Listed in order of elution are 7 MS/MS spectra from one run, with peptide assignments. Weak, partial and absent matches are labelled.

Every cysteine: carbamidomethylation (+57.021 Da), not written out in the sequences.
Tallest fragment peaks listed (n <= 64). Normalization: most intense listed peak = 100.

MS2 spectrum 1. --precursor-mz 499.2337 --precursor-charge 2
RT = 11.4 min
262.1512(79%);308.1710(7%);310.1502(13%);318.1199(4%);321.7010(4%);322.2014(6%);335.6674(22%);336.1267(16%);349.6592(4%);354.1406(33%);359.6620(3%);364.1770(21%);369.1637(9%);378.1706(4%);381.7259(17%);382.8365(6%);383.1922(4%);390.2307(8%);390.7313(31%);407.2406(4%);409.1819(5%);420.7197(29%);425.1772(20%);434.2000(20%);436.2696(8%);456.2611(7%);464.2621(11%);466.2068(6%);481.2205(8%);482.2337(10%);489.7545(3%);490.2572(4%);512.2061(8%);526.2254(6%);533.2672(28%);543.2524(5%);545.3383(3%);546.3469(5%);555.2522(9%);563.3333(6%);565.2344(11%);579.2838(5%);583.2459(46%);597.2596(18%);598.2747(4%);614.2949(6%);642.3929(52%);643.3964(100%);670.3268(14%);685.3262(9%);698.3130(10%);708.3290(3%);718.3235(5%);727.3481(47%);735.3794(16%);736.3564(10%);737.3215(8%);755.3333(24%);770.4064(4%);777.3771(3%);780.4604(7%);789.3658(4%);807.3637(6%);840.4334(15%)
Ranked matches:
1. ELGTDTHAPG	fair
Peak labels:
262.1512(79%) = ?;308.1710(7%) = ?;310.1502(13%) = ?;318.1199(4%) = ?;321.7010(4%) = ?;322.2014(6%) = ?;335.6674(22%) = ?;336.1267(16%) = ?;349.6592(4%) = y7++;354.1406(33%) = ?;359.6620(3%) = ?;364.1770(21%) = ?;369.1637(9%) = y8-H2O++;378.1706(4%) = y8++;381.7259(17%) = ?;382.8365(6%) = ?;383.1922(4%) = b4-H2O;390.2307(8%) = ?;390.7313(31%) = ?;407.2406(4%) = ?;409.1819(5%) = ?;420.7197(29%) = ?;425.1772(20%) = ?;434.2000(20%) = ?;436.2696(8%) = ?;456.2611(7%) = ?;464.2621(11%) = ?;466.2068(6%) = ?;481.2205(8%) = ?;482.2337(10%) = y5;489.7545(3%) = ?;490.2572(4%) = ?;512.2061(8%) = ?;526.2254(6%) = ?;533.2672(28%) = ?;543.2524(5%) = ?;545.3383(3%) = ?;546.3469(5%) = ?;555.2522(9%) = ?;563.3333(6%) = ?;565.2344(11%) = ?;579.2838(5%) = ?;583.2459(46%) = ?;597.2596(18%) = y6;598.2747(4%) = ?;614.2949(6%) = ?;642.3929(52%) = ?;643.3964(100%) = ?;670.3268(14%) = ?;685.3262(9%) = ?;698.3130(10%) = y7;708.3290(3%) = ?;718.3235(5%) = ?;727.3481(47%) = ?;735.3794(16%) = ?;736.3564(10%) = ?;737.3215(8%) = y8-H2O;755.3333(24%) = y8;770.4064(4%) = ?;777.3771(3%) = ?;780.4604(7%) = ?;789.3658(4%) = ?;807.3637(6%) = b8-H2O;840.4334(15%) = ?

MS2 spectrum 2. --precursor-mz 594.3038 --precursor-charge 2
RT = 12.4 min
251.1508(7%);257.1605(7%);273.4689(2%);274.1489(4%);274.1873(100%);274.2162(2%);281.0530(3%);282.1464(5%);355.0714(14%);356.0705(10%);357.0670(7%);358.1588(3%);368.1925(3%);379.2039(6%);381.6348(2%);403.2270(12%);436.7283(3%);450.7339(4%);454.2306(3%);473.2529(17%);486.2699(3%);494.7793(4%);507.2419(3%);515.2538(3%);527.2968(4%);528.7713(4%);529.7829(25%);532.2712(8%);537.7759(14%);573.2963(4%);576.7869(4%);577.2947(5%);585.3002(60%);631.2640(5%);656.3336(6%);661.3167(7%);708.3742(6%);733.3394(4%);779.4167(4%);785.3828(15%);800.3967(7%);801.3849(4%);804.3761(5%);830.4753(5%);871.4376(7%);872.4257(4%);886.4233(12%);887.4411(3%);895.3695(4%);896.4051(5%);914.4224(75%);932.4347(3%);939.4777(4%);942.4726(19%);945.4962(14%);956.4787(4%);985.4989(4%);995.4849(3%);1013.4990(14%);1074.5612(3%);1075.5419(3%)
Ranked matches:
1. EVAAREEEVR	firm
Modified residues: none | From protein: Glycosyl transferase, group 1 (MXAN_2992, Q1D822) | Protein positions: 186-195 | Taxon: Myxococcus xanthus | Cleavage: one end was not made by the enzyme
Peak labels:
251.1508(7%) = ?;257.1605(7%) = y2-NH3;273.4689(2%) = ?;274.1489(4%) = ?;274.1873(100%) = y2;274.2162(2%) = ?;281.0530(3%) = ?;282.1464(5%) = b3-H2O;355.0714(14%) = ?;356.0705(10%) = ?;357.0670(7%) = ?;358.1588(3%) = internal-EEV;368.1925(3%) = ?;379.2039(6%) = ?;381.6348(2%) = ?;403.2270(12%) = y3;436.7283(3%) = ?;450.7339(4%) = ?;454.2306(3%) = ?;473.2529(17%) = ?;486.2699(3%) = ?;494.7793(4%) = ?;507.2419(3%) = b9++;515.2538(3%) = y4-NH3;527.2968(4%) = b5;528.7713(4%) = ?;529.7829(25%) = y9++;532.2712(8%) = y4;537.7759(14%) = ?;573.2963(4%) = ?;576.7869(4%) = ?;577.2947(5%) = ?;585.3002(60%) = prec-H2O++;631.2640(5%) = ?;656.3336(6%) = b6;661.3167(7%) = y5;708.3742(6%) = ?;733.3394(4%) = ?;779.4167(4%) = ?;785.3828(15%) = b7;800.3967(7%) = y6-NH3;801.3849(4%) = ?;804.3761(5%) = ?;830.4753(5%) = ?;871.4376(7%) = y7-NH3;872.4257(4%) = ?;886.4233(12%) = a8;887.4411(3%) = ?;895.3695(4%) = ?;896.4051(5%) = b8-H2O;914.4224(75%) = b8;932.4347(3%) = ?;939.4777(4%) = ?;942.4726(19%) = y8-NH3;945.4962(14%) = ?;956.4787(4%) = ?;985.4989(4%) = a9;995.4849(3%) = b9-H2O;1013.4990(14%) = b9;1074.5612(3%) = ?;1075.5419(3%) = ?

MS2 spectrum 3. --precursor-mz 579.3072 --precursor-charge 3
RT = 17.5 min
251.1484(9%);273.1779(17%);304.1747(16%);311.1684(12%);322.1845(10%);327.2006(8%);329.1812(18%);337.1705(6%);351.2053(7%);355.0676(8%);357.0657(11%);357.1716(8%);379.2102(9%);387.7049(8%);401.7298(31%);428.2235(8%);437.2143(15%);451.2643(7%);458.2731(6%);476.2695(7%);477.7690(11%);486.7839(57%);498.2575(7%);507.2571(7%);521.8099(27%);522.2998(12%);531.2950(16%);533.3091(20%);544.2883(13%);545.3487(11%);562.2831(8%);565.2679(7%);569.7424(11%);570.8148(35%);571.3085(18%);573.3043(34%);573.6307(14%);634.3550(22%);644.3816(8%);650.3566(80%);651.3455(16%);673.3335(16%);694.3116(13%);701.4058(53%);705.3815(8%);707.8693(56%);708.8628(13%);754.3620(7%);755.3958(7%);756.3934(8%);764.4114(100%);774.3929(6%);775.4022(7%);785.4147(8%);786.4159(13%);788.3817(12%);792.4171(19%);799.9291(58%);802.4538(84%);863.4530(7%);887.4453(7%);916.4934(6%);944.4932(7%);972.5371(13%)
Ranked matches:
1. HALN[+0.9840]GAEPVSVDTLRR	good
Modified residues: deamidation on N4 | From protein: AMP-binding protein (MXAN_6636, Q1CXX0) | Protein positions: 301-316 | Taxon: Myxococcus xanthus
Peak labels:
251.1484(9%) = ?;273.1779(17%) = y4++;304.1747(16%) = b3-H2O;311.1684(12%) = ?;322.1845(10%) = b3;327.2006(8%) = ?;329.1812(18%) = ?;337.1705(6%) = ?;351.2053(7%) = ?;355.0676(8%) = ?;357.0657(11%) = ?;357.1716(8%) = ?;379.2102(9%) = ?;387.7049(8%) = ?;401.7298(31%) = ?;428.2235(8%) = ?;437.2143(15%) = b4;451.2643(7%) = ?;458.2731(6%) = ?;476.2695(7%) = ?;477.7690(11%) = ?;486.7839(57%) = ?;498.2575(7%) = internal-PVSVD;507.2571(7%) = ?;521.8099(27%) = y9++;522.2998(12%) = ?;531.2950(16%) = ?;533.3091(20%) = ?;544.2883(13%) = ?;545.3487(11%) = y4;562.2831(8%) = ?;565.2679(7%) = b6;569.7424(11%) = ?;570.8148(35%) = ?;571.3085(18%) = ?;573.3043(34%) = prec-H2O+++;573.6307(14%) = prec-NH3+++;634.3550(22%) = ?;644.3816(8%) = ?;650.3566(80%) = y12++;651.3455(16%) = ?;673.3335(16%) = ?;694.3116(13%) = b7;701.4058(53%) = ?;705.3815(8%) = ?;707.8693(56%) = y13++;708.8628(13%) = ?;754.3620(7%) = ?;755.3958(7%) = y14-H2O++;756.3934(8%) = ?;764.4114(100%) = y14++;774.3929(6%) = ?;775.4022(7%) = ?;785.4147(8%) = ?;786.4159(13%) = ?;788.3817(12%) = ?;792.4171(19%) = ?;799.9291(58%) = y15++;802.4538(84%) = ?;863.4530(7%) = ?;887.4453(7%) = ?;916.4934(6%) = ?;944.4932(7%) = ?;972.5371(13%) = ?

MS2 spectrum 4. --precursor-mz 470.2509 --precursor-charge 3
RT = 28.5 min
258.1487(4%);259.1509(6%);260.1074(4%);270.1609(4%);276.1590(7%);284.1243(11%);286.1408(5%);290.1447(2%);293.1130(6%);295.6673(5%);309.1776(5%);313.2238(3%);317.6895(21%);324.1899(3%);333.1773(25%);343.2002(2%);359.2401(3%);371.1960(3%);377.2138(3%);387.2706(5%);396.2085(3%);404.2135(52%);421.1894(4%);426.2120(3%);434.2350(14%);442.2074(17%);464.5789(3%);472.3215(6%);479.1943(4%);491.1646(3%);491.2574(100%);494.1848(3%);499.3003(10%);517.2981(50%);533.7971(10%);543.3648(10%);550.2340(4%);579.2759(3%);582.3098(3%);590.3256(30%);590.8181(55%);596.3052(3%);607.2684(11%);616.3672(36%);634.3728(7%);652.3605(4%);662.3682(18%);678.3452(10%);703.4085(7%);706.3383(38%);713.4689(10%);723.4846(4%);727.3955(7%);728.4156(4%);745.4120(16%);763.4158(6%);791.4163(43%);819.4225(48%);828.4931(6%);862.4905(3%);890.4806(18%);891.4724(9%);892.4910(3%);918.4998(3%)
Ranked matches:
1. DLNEIVLVGGTTR with a sodium ion in place of a proton (+21.982 Da); the site is not settled	good
From protein: Chaperone protein DnaK (dnaK, A0AAE6KSK2) | Protein positions: 326-338 | Taxon: Myxococcus xanthus
Peak labels:
258.1487(4%) = ?;259.1509(6%) = ?;260.1074(4%) = ?;270.1609(4%) = ?;276.1590(7%) = ?;284.1243(11%) = ?;286.1408(5%) = ?;290.1447(2%) = ?;293.1130(6%) = ?;295.6673(5%) = y6++;309.1776(5%) = ?;313.2238(3%) = ?;317.6895(21%) = ?;324.1899(3%) = ?;333.1773(25%) = ?;343.2002(2%) = y7-H2O++;359.2401(3%) = ?;371.1960(3%) = ?;377.2138(3%) = y3;387.2706(5%) = ?;396.2085(3%) = ?;404.2135(52%) = ?;421.1894(4%) = ?;426.2120(3%) = ?;434.2350(14%) = y4;442.2074(17%) = ?;464.5789(3%) = prec-NH3+++;472.3215(6%) = ?;479.1943(4%) = ?;491.1646(3%) = ?;491.2574(100%) = y5;494.1848(3%) = b4;499.3003(10%) = ?;517.2981(50%) = ?;533.7971(10%) = y10++;543.3648(10%) = ?;550.2340(4%) = ?;579.2759(3%) = a5;582.3098(3%) = y11-NH3++;590.3256(30%) = y6;590.8181(55%) = y11++;596.3052(3%) = ?;607.2684(11%) = b5;616.3672(36%) = ?;634.3728(7%) = ?;652.3605(4%) = ?;662.3682(18%) = ?;678.3452(10%) = a6;703.4085(7%) = y7;706.3383(38%) = b6;713.4689(10%) = ?;723.4846(4%) = ?;727.3955(7%) = ?;728.4156(4%) = ?;745.4120(16%) = ?;763.4158(6%) = ?;791.4163(43%) = ?;819.4225(48%) = b7;828.4931(6%) = ?;862.4905(3%) = ?;890.4806(18%) = ?;891.4724(9%) = ?;892.4910(3%) = ?;918.4998(3%) = ?

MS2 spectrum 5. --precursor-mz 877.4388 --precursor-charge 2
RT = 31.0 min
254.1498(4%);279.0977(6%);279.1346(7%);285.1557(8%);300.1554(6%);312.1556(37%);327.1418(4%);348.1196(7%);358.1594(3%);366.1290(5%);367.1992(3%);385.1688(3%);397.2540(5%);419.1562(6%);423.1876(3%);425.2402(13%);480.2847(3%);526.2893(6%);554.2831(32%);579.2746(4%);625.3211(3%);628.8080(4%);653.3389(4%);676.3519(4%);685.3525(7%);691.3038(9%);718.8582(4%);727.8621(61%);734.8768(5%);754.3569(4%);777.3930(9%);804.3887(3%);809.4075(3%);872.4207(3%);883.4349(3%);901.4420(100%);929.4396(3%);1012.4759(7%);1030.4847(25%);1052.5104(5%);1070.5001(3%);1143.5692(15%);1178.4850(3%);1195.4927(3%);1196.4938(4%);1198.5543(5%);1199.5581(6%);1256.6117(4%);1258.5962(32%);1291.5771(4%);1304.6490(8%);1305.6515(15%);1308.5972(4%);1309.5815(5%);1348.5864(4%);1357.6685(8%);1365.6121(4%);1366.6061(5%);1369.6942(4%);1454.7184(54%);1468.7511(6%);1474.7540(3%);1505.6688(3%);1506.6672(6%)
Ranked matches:
1. EAVPVDLEPLGN[-17.0265]DQFK	tentative
2. EAVPVDLEPLGNDQ[-17.0265]FK	speculative
The doubt is over which residue is modified.
Peak labels under the best match:
254.1498(4%) = ?;279.0977(6%) = ?;279.1346(7%) = ?;285.1557(8%) = ?;300.1554(6%) = b3;312.1556(37%) = internal-PVD;327.1418(4%) = ?;348.1196(7%) = ?;358.1594(3%) = internal-DLE;366.1290(5%) = ?;367.1992(3%) = ?;385.1688(3%) = ?;397.2540(5%) = ?;419.1562(6%) = ?;423.1876(3%) = ?;425.2402(13%) = internal-PVDL;480.2847(3%) = ?;526.2893(6%) = ?;554.2831(32%) = internal-PVDLE;579.2746(4%) = ?;625.3211(3%) = ?;628.8080(4%) = ?;653.3389(4%) = ?;676.3519(4%) = ?;685.3525(7%) = ?;691.3038(9%) = y6;718.8582(4%) = y13-H2O++;727.8621(61%) = y13++;734.8768(5%) = ?;754.3569(4%) = ?;777.3930(9%) = y14++;804.3887(3%) = y7;809.4075(3%) = ?;872.4207(3%) = ?;883.4349(3%) = y8-H2O;901.4420(100%) = y8;929.4396(3%) = ?;1012.4759(7%) = y9-H2O;1030.4847(25%) = y9;1052.5104(5%) = ?;1070.5001(3%) = ?;1143.5692(15%) = y10;1178.4850(3%) = ?;1195.4927(3%) = ?;1196.4938(4%) = ?;1198.5543(5%) = ?;1199.5581(6%) = ?;1256.6117(4%) = ?;1258.5962(32%) = y11;1291.5771(4%) = ?;1304.6490(8%) = ?;1305.6515(15%) = ?;1308.5972(4%) = ?;1309.5815(5%) = ?;1348.5864(4%) = ?;1357.6685(8%) = y12;1365.6121(4%) = ?;1366.6061(5%) = ?;1369.6942(4%) = ?;1454.7184(54%) = y13;1468.7511(6%) = ?;1474.7540(3%) = ?;1505.6688(3%) = ?;1506.6672(6%) = ?

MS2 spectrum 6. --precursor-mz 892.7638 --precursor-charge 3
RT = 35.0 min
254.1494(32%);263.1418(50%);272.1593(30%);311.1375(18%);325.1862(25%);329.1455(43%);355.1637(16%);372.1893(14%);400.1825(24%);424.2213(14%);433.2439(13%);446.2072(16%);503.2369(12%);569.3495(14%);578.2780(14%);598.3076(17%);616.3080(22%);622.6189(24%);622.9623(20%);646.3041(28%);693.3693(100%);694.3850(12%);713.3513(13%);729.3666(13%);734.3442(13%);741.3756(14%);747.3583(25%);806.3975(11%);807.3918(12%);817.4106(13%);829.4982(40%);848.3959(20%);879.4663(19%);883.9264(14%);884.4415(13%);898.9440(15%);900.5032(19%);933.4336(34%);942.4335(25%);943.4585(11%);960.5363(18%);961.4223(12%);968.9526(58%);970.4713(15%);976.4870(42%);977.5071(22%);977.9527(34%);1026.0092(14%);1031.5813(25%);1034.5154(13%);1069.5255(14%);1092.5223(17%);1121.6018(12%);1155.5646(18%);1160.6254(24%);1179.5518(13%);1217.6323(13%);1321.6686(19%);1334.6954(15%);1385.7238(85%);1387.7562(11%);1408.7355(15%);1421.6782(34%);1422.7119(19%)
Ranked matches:
1. VATACLMTKPGGFSPDYSALSTASLM	good
Modified residues: only the fixed ones | From protein: Phosphoribosyl transferase domain protein (MXAN_1075, Q1DDD8) | Protein positions: 198-223 | Taxon: Myxococcus xanthus | Cleavage: one end was not made by the enzyme
Peak labels:
254.1494(32%) = b3-H2O;263.1418(50%) = y2;272.1593(30%) = b3;311.1375(18%) = ?;325.1862(25%) = b4-H2O;329.1455(43%) = ?;355.1637(16%) = ?;372.1893(14%) = ?;400.1825(24%) = ?;424.2213(14%) = ?;433.2439(13%) = ?;446.2072(16%) = internal-TACL;503.2369(12%) = b5;569.3495(14%) = ?;578.2780(14%) = ?;598.3076(17%) = b6-H2O;616.3080(22%) = b6;622.6189(24%) = ?;622.9623(20%) = ?;646.3041(28%) = ?;693.3693(100%) = ?;694.3850(12%) = ?;713.3513(13%) = ?;729.3666(13%) = ?;734.3442(13%) = ?;741.3756(14%) = ?;747.3583(25%) = b7;806.3975(11%) = ?;807.3918(12%) = ?;817.4106(13%) = ?;829.4982(40%) = ?;848.3959(20%) = b8;879.4663(19%) = ?;883.9264(14%) = ?;884.4415(13%) = ?;898.9440(15%) = ?;900.5032(19%) = ?;933.4336(34%) = b18-H2O++;942.4335(25%) = b18++;943.4585(11%) = ?;960.5363(18%) = ?;961.4223(12%) = ?;968.9526(58%) = b19-H2O++;970.4713(15%) = ?;976.4870(42%) = b9;977.5071(22%) = ?;977.9527(34%) = b19++;1026.0092(14%) = ?;1031.5813(25%) = ?;1034.5154(13%) = ?;1069.5255(14%) = ?;1092.5223(17%) = ?;1121.6018(12%) = ?;1155.5646(18%) = ?;1160.6254(24%) = ?;1179.5518(13%) = ?;1217.6323(13%) = ?;1321.6686(19%) = ?;1334.6954(15%) = ?;1385.7238(85%) = ?;1387.7562(11%) = ?;1408.7355(15%) = ?;1421.6782(34%) = b14;1422.7119(19%) = ?

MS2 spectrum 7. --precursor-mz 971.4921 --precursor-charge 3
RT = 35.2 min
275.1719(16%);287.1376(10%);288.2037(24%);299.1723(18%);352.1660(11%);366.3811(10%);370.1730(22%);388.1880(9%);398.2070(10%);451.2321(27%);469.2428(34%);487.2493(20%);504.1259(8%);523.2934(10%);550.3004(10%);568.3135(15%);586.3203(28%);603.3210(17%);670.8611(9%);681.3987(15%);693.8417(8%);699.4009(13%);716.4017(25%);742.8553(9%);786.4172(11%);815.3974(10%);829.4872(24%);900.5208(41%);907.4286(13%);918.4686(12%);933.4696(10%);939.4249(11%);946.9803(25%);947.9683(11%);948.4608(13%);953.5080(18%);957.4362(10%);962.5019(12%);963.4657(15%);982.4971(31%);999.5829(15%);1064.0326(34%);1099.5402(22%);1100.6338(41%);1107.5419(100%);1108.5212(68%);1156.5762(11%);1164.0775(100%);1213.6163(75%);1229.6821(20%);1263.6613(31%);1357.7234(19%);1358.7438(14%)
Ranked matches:
1. AGASTVVISYAGNEAAAQETVALLQAEGAK with a sodium ion in place of a proton (+21.982 Da); the site is not settled	good
From protein: 3-oxoacyl-[acyl-carrier-protein] reductase (fabG, Q1D341) | Protein positions: 29-58 | Taxon: Myxococcus xanthus
Peak labels:
275.1719(16%) = y3;287.1376(10%) = b4;288.2037(24%) = ?;299.1723(18%) = ?;352.1660(11%) = ?;366.3811(10%) = ?;370.1730(22%) = b5-H2O;388.1880(9%) = b5;398.2070(10%) = ?;451.2321(27%) = ?;469.2428(34%) = b6-H2O;487.2493(20%) = b6;504.1259(8%) = ?;523.2934(10%) = ?;550.3004(10%) = ?;568.3135(15%) = b7-H2O;586.3203(28%) = b7;603.3210(17%) = y6;670.8611(9%) = y13-NH3++;681.3987(15%) = b8-H2O;693.8417(8%) = ?;699.4009(13%) = b8;716.4017(25%) = y7;742.8553(9%) = ?;786.4172(11%) = ?;815.3974(10%) = ?;829.4872(24%) = y8;900.5208(41%) = y9;907.4286(13%) = ?;918.4686(12%) = y18++;933.4696(10%) = ?;939.4249(11%) = ?;946.9803(25%) = y19++;947.9683(11%) = ?;948.4608(13%) = ?;953.5080(18%) = ?;957.4362(10%) = ?;962.5019(12%) = ?;963.4657(15%) = ?;982.4971(31%) = y20++;999.5829(15%) = y10;1064.0326(34%) = y21++;1099.5402(22%) = ?;1100.6338(41%) = y11;1107.5419(100%) = y22++;1108.5212(68%) = ?;1156.5762(11%) = ?;1164.0775(100%) = y23++;1213.6163(75%) = y24++;1229.6821(20%) = y12;1263.6613(31%) = ?;1357.7234(19%) = y13;1358.7438(14%) = ?

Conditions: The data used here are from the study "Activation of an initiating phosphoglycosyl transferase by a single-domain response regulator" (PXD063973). The sample derives from Myxococcus xanthus DK 1622. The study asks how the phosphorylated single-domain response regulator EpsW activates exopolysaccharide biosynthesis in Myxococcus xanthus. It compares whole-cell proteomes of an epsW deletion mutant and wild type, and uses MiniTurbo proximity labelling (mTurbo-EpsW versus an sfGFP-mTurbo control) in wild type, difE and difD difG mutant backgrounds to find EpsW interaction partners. Sample details: strain: DK1622 background; material: cells. Proteins were subjected to digestion with trypsin. Tandem mass spectra were obtained on Orbitrap Exploris 480 by means of HCD fragmentation.